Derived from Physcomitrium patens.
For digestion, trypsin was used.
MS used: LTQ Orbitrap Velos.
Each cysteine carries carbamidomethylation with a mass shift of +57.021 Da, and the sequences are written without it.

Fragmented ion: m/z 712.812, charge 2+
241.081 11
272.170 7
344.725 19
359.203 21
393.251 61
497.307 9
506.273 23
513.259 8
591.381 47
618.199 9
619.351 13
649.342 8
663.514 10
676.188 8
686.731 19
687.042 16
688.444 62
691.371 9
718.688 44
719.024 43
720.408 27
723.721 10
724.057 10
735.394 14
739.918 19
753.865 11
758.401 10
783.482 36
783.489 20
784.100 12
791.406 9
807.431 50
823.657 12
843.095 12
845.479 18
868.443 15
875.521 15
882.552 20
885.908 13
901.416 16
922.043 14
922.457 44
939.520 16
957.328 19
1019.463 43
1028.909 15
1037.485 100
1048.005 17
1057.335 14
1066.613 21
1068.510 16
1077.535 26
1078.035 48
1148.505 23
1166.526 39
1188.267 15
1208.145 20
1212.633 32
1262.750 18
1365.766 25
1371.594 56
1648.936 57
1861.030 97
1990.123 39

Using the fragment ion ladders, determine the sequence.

The precursor ion at m/z 712.812 carries charge 2+, so its neutral mass is 1423.609 Da.

y series read C-terminus first; origin at water plus a proton (19.018):
y2 272.170: +253.152 = a gap (could be P + R, in either order)
y3 359.203: +87.033 = S
y4 506.273: +147.070 = F
y5 619.351: +113.078 = L/I
y6 720.408: +101.057 = T
y7 807.431: +87.023 = S
y8 922.457: +115.026 = D
y9 1037.485: +115.028 = D
y10 1166.526: +129.041 = E
Gap between the last y ion and the whole peptide (MH+): 258.09 = a gap consistent with E + E

Partial sequence: {258.09}EDDSTLFS{253.152}. Read L as L or I.

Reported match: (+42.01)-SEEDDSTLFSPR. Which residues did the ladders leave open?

The gap of 258.09 is (+42.01)-SE, calculated 258.085.
The gap of 253.152 is PR, calculated 253.154.
Total: 1423.610 Da calculated, 1423.609 Da from the precursor.

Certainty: 99%
Peak annotations: b_2-H2O = 241.081, y_2 = 272.170, y_3 = 359.203, y_4 = 506.273, y_5 = 619.351, y_6 = 720.408, y_7 = 807.431, y_8 = 922.457, y_9-H2O = 1019.463, y_9 = 1037.485, y_10-H2O = 1148.505, y_10 = 1166.526